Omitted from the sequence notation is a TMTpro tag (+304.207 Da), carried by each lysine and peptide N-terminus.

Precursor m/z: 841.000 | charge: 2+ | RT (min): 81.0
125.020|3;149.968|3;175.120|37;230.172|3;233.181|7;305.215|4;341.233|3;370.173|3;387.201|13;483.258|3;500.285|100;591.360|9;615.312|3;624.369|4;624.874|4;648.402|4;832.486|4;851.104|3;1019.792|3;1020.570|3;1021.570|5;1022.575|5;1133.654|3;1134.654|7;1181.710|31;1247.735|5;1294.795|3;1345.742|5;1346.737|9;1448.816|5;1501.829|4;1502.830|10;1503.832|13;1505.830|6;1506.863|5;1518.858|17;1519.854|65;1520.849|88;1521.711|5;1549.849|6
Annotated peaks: y1 at 175.120; y3 at 387.201; y4 at 500.285; y5 at 615.312; y8 at 1247.735; y8 2+ at 624.369; b5 at 1181.710; b5 2+ at 591.360; b6 at 1294.795; b8 at 1506.863; y3-NH3 at 370.173; y4-NH3 at 483.258; precursor-NH3 2+ at 832.486; whole tag at 305.215; y8 2+ iso1 at 624.874
Top hit: EKSLDLPDR
Estimated confidence: 95%
Other candidates: none found
Modified residues: only the fixed ones | Elemental formula: C61[13C]14H127N15[15N]4O23 | Calculated monoisotopic mass: 1679.9703 Da | From protein: Disks large-associated protein 2 (Dlgap2, Q8BJ42) | Order taken from the database: K2-L4, P7-D8

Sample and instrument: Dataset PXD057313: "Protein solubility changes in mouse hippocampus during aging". The analysed material came from Mus musculus. Recorded for this sample: run type: fraction series; material: hippocampus; fraction: 40. The enzyme used for digestion was trypsin. These are HCD spectra acquired on Orbitrap Exploris 480.